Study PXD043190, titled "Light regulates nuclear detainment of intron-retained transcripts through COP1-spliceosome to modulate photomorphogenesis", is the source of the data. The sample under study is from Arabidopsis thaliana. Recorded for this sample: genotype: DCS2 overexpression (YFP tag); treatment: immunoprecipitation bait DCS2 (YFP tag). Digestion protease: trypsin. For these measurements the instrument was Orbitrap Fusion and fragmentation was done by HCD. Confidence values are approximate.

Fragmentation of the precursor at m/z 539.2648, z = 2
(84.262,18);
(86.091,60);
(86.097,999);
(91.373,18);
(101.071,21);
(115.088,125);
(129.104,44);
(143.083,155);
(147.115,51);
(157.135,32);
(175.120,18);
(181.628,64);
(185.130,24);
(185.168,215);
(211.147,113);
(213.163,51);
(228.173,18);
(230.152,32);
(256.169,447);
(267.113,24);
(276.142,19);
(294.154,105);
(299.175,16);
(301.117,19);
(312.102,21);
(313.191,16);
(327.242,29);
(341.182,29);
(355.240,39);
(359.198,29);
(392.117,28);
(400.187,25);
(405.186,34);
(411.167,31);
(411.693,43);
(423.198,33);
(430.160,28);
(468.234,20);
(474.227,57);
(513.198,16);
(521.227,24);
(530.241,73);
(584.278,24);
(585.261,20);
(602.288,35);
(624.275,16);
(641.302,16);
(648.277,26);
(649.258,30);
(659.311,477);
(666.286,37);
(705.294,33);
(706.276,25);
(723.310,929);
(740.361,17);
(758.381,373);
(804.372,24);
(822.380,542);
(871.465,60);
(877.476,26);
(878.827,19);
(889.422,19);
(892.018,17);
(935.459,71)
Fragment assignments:
y(1): 147.12
y(2): 294.15
y(3): 423.20
y(5): 666.29
y(6): 723.31
y(7): 822.38
y(7)^2+: 411.69
y(8): 935.46
y(8)^2+: 468.23
b(2): 143.08
b(3): 256.17
b(4): 355.24
y(1)-18: 129.10
y(2)-64: 230.15
y(2)-18: 276.14
y(3)-64: 359.20
y(3)-18: 405.19
y(4)-64: 474.23
y(5)-64: 602.29
y(5)-18: 648.28
y(5)-17: 649.26
y(6)-64: 659.31
y(6)-18: 705.29
y(6)-17: 706.28
y(7)-64: 758.38
y(7)-18: 804.37
y(8)-64: 871.47
a(2): 115.09
a(3): 228.17
a(4): 327.24
internal AI-28: 157.14
internal AI: 185.13
internal IV-28: 185.17
internal IV: 213.16
internal GQD: 301.12
internal DEM[Oxidation]: 392.12
internal VGQD: 400.19
internal GQDE: 430.16
imm. L/I: 86.10
imm. Q: 101.07
Peptide call: AAIVGQDEM[Oxidation]K
P(correct): 0.99
Other possibilities: none
Mass error: -2.0 ppm; Explained intensity: 88%; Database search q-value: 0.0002; Peptide ends: one end was not made by the enzyme; Residues the ladder does not order: Q6-D7